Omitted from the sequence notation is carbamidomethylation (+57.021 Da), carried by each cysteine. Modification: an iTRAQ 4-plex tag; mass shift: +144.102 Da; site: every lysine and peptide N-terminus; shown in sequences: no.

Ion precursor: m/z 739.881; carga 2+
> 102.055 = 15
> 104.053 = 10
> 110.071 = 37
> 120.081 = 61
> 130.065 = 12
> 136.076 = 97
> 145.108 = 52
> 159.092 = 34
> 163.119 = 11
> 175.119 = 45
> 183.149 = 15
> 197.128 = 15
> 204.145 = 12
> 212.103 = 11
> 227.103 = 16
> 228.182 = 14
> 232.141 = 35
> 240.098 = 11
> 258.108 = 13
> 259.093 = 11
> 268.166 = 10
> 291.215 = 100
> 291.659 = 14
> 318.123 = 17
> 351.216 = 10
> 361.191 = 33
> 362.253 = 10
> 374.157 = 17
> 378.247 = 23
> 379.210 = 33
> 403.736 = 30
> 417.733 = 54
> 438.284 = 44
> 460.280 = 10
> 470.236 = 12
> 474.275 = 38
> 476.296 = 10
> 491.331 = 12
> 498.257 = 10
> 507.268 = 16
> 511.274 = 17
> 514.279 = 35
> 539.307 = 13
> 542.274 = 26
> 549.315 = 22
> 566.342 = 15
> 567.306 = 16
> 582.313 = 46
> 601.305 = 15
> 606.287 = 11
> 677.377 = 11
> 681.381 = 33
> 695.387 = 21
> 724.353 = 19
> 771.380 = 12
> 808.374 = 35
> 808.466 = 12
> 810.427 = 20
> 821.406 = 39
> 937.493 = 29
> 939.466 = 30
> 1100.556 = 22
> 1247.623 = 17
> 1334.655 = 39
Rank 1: SFYGTALFLCR
Probability: 99%
Other possibilities: none close
PTMs: only the fixed ones
Molecular formula: C66[13C]3H103N16[15N]O17S
Bonds covered: 5 of 10
From protein: Fatty acid synthase (Fasn, P19096)
Residues: 1388-1398
Order not shown by the fragments: G4-A6, L7-C10
Annotated peaks:
175.119,y1
937.493,y8
1100.556,y9
1247.623,y10
232.141,b1
379.210,b2
542.274,b3
771.380,b6
318.123,y2-NH3
204.145,a1
351.216,a2
514.279,a3
120.081,immonium F
136.076,immonium Y
145.108,cleaved tag

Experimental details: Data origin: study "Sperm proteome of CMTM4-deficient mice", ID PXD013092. organism=Mus musculus. Sample conditions: material: sperm; itraq mix: Cmtm4 knockout and wild type. The sample was digested using trypsin. Data acquired on Q Exactive.